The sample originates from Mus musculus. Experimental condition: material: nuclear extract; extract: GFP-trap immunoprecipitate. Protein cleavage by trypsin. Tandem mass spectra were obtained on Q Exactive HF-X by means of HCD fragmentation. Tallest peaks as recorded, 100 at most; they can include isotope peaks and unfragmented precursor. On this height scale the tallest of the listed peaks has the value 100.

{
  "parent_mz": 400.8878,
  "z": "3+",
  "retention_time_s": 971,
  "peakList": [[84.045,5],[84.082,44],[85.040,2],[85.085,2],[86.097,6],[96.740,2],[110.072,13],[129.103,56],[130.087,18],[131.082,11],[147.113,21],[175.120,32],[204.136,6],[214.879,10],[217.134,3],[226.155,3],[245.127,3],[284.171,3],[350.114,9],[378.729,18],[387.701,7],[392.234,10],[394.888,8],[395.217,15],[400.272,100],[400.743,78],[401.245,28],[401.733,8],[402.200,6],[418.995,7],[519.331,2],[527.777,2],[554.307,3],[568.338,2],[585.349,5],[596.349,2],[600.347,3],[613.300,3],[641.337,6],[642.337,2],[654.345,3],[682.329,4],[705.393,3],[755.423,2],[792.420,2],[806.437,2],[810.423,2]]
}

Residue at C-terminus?
K = lysine.

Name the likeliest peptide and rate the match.
RTHTGEKPFK (0.99)

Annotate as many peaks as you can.
m/z 129.103: y1-H2O+
m/z 84.082: imm(K-NH3)
m/z 147.113: y1+
m/z 130.087: y1-NH3+
m/z 395.217: b3+
m/z 110.072: imm(H)
m/z 394.888: p-H2O+++
m/z 84.045: imm(E-H2O)
m/z 682.329: b6+
m/z 705.393: y6+
m/z 810.423: b7+
m/z 85.085: imm(K-NH3) isotope
m/z 527.777: b9++
m/z 806.437: y7+
m/z 792.420: b7-H2O+
m/z 519.331: y4+

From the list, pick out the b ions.
b3, b6, b7 and b9.

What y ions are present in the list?
y1, y4, y6 and y7.

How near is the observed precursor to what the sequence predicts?
Computed m/z 400.8876, giving +0.4 ppm error.